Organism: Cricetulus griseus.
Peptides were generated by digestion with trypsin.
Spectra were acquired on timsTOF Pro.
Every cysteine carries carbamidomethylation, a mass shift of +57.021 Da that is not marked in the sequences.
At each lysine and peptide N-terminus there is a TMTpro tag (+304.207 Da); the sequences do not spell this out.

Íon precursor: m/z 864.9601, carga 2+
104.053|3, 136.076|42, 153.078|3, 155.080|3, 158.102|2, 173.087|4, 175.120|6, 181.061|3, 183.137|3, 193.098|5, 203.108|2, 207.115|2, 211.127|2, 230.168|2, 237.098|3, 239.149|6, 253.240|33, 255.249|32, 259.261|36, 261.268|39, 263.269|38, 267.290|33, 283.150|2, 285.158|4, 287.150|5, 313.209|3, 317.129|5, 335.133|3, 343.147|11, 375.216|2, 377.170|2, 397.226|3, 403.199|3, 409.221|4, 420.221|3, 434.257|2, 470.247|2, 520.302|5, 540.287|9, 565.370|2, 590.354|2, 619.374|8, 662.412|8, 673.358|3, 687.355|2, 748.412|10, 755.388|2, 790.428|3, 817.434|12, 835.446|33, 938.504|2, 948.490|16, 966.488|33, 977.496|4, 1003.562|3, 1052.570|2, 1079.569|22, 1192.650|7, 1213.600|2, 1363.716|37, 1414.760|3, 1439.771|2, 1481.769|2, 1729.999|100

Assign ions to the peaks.
136.076 is imm. Y; 1363.716 is b(10); 835.446 is b(5); 966.488 is b(6); 1079.569 is b(7); 817.434 is b(5)-H2O; 748.412 is b(4); 619.374 is b(3); 1192.650 is b(8); 520.302 is b(2); 104.053 is imm. M; 335.133 is int NGY

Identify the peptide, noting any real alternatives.
1. SQVESMLINGYAL (0.99)